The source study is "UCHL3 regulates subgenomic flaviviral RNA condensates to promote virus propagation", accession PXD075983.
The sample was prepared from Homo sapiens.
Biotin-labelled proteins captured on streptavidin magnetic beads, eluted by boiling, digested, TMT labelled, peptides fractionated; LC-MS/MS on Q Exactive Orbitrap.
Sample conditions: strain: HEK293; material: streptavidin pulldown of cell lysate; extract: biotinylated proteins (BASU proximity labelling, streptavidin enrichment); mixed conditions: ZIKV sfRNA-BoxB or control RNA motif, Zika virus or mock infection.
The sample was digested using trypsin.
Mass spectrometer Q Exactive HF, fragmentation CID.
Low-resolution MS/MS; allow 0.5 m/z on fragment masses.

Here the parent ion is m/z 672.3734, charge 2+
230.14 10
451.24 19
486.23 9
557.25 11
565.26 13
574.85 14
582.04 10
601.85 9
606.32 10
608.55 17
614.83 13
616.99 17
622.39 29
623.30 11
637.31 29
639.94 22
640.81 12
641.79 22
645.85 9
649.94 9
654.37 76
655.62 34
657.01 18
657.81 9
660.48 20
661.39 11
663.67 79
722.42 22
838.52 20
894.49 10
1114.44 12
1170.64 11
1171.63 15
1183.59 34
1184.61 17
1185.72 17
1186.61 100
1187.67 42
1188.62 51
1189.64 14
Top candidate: [TMTpro]-NSSEGNK[TMTpro]
Certainty: 98%
Modified residues: a TMTpro tag on the N-terminus and a TMTpro tag on K7
Calculated monoisotopic mass: 1342.7338 Da
Assigned peaks:
mz,ion
451.24,y1+
565.26,y2+ or a3+
622.39,y3+
623.30,y3+ isotope
663.67,precursor-H2O++
722.42,b4+
838.52,y5+